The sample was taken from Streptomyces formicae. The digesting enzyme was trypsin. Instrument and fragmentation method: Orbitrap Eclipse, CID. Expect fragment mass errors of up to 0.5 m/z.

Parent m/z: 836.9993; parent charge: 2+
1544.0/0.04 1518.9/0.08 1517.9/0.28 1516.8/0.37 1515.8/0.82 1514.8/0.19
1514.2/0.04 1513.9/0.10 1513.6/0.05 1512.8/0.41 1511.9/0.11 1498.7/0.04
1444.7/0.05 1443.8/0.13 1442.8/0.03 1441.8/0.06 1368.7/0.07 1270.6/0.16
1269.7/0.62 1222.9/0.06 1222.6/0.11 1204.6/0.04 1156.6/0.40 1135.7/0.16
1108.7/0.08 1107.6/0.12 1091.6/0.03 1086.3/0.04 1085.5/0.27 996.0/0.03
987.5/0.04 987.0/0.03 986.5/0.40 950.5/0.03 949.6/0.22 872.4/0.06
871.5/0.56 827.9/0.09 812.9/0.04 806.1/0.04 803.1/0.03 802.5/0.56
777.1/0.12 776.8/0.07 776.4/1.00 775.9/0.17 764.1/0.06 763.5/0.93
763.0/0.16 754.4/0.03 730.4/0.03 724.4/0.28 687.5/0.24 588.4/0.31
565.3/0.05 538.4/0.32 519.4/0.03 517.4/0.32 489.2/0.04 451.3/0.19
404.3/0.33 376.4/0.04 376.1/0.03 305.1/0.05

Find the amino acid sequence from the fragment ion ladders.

The precursor at m/z 836.9993 with charge 2+ has a neutral mass of 1671.984 Da.

y ladder as read from the C-terminus, with water plus a proton (19.018) as the base:
y1 451.3: +432.3 = K(+304.21)
y2 538.4: +87.1 = S
y3 724.4: +186.0 = W
y4 871.5: +147.1 = F
y5 986.5: +115.0 = D
y6 1085.5: +99.0 = V
y7 1156.6: +71.1 = A
y8 1269.7: +113.1 = L/I
End of the y ladder to MH+: 403.3 = V with the terminal +304.21

Take a proton (1.007) as the start and read the b series from the N-terminus:
b1 404.3: +403.3 = V with the terminal +304.21
b2 517.4: +113.1 = L/I
b3 588.4: +71.0 = A
b4 687.5: +99.1 = V
b5 802.5: +115.0 = D
b6 949.6: +147.1 = F
b7 1135.7: +186.1 = W
b8 1222.6: +86.9 = S
MH+ less water exceeds the last b ion by 432.4, corresponding to K(+304.21)

[TMTpro]-VIAVDFWSK[TMTpro] matches; calculated mass 1671.985 Da. These steps cannot tell L from I.

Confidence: firm, 99%
Peak labels: 451.3 (y1+); 538.4 (y2+); 724.4 (y3+); 871.5 (y4+); 986.5 (y5+); 1085.5 (y6+); 1156.6 (y7+); 1269.7 (y8+); 404.3 (b1+); 517.4 (b2+); 588.4 (b3+); 687.5 (b4+); 802.5 (b5+); 949.6 (b6+); 1135.7 (b7+); 1222.6 (b8+); 1204.6 (b8-H2O+); 376.4 (a1+); 489.2 (a2+); 1107.6 (a7+); 827.9 (prec-H2O++); 872.4 (y4+ isotope); 950.5 (b6+ isotope); 1270.6 (y8+ isotope)